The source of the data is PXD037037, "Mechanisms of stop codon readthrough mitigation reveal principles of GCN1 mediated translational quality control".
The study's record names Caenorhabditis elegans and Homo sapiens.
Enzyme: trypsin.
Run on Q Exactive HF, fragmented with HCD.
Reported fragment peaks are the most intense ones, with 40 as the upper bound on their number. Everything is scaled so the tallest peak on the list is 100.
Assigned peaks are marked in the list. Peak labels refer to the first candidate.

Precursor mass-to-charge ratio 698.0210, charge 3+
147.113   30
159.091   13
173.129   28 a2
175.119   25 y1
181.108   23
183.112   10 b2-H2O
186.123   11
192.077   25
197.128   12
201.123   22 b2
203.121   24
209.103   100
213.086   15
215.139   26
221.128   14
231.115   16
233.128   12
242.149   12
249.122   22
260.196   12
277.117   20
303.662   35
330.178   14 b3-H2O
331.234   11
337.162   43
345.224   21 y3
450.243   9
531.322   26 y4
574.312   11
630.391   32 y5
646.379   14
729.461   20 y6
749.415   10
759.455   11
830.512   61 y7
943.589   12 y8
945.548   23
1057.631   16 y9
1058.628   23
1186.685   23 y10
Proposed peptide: VTFEADENENITVVK[Carboxymethyl]GIR, probability 0.75; something else, probability 0.25
Observed mass: 2091.041 Da